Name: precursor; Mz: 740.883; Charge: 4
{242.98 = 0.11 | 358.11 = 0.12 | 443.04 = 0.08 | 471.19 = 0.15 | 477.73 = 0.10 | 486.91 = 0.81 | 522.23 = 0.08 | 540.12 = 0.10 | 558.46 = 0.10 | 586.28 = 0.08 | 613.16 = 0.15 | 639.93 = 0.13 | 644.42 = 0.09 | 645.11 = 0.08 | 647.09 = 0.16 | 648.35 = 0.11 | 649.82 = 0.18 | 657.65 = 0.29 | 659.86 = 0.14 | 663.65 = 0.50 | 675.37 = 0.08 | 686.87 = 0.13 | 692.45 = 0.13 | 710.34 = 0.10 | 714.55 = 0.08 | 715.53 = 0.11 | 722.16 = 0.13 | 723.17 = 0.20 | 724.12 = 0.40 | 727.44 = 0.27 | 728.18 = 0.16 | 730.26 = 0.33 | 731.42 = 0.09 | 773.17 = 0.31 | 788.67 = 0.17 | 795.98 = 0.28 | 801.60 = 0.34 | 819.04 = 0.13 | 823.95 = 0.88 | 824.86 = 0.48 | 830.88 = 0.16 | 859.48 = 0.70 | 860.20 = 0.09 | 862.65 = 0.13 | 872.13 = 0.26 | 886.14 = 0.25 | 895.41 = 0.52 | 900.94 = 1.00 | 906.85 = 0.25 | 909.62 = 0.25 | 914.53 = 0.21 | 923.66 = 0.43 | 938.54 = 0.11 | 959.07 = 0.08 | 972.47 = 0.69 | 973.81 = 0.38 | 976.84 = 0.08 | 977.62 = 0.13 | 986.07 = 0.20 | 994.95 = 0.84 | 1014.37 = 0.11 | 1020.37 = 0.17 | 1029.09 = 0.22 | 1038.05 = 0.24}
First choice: IEDLSSQLQTQAAEQFKAPDLSNVISK [0.99]
Mods: none | Explained intensity: 58% | Backbone bonds with an ion: 18 of 26 | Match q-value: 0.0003 | Taxon: Oryza sativa | Measured neutral mass: 2959.503 Da
Assigned peaks:
{242.98 = 0.11 (b2) | 358.11 = 0.12 (b3) | 443.04 = 0.08 (a4) | 471.19 = 0.15 (b4) | 477.73 = 0.10 (?) | 486.91 = 0.81 (y9 2+) | 522.23 = 0.08 (y10 2+) | 540.12 = 0.10 (b5-H2O) | 558.46 = 0.10 (?) | 586.28 = 0.08 (y11 2+) | 613.16 = 0.15 (?) | 639.93 = 0.13 (?) | 644.42 = 0.09 (?) | 645.11 = 0.08 (b6) | 647.09 = 0.16 (y6) | 648.35 = 0.11 (?) | 649.82 = 0.18 (y18 3+) | 657.65 = 0.29 (?) | 659.86 = 0.14 (y12 2+) | 663.65 = 0.50 (?) | 675.37 = 0.08 (?) | 686.87 = 0.13 (?) | 692.45 = 0.13 (?) | 710.34 = 0.10 (?) | 714.55 = 0.08 (?) | 715.53 = 0.11 (?) | 722.16 = 0.13 (?) | 723.17 = 0.20 (?) | 724.12 = 0.40 (y13 2+) | 727.44 = 0.27 (?) | 728.18 = 0.16 (?) | 730.26 = 0.33 (y20 3+) | 731.42 = 0.09 (?) | 773.17 = 0.31 (b7) | 788.67 = 0.17 (y14 2+) | 795.98 = 0.28 (?) | 801.60 = 0.34 (y22 3+) | 819.04 = 0.13 (?) | 823.95 = 0.88 (y15 2+) | 824.86 = 0.48 (?) | 830.88 = 0.16 (y23 3+) | 859.48 = 0.70 (y16 2+) | 860.20 = 0.09 (?) | 862.65 = 0.13 (?) | 872.13 = 0.26 (?) | 886.14 = 0.25 (b8 or b16-H2O 2+) | 895.41 = 0.52 (b16 2+) | 900.94 = 1.00 (?) | 906.85 = 0.25 (y25 3+) | 909.62 = 0.25 (?) | 914.53 = 0.21 (?) | 923.66 = 0.43 (y17 2+) | 938.54 = 0.11 (?) | 959.07 = 0.08 (b17 2+) | 972.47 = 0.69 (y9) | 973.81 = 0.38 (y18 2+) | 976.84 = 0.08 (?) | 977.62 = 0.13 (?) | 986.07 = 0.20 (?) | 994.95 = 0.84 (b18 2+) | 1014.37 = 0.11 (b9) | 1020.37 = 0.17 (?) | 1029.09 = 0.22 (?) | 1038.05 = 0.24 (y19 2+)}

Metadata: The sample originates from Oryza sativa. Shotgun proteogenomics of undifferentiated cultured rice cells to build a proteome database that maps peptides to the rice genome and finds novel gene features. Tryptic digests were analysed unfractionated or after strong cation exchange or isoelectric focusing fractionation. Conditions of this sample: material: undifferentiated cultured cells; extract: tryptic digest; fraction: IEF fraction 1. Proteins were proteolysed with trypsin. Spectra from LTQ Orbitrap. MS2 resolution: low (0.5 m/z tolerance).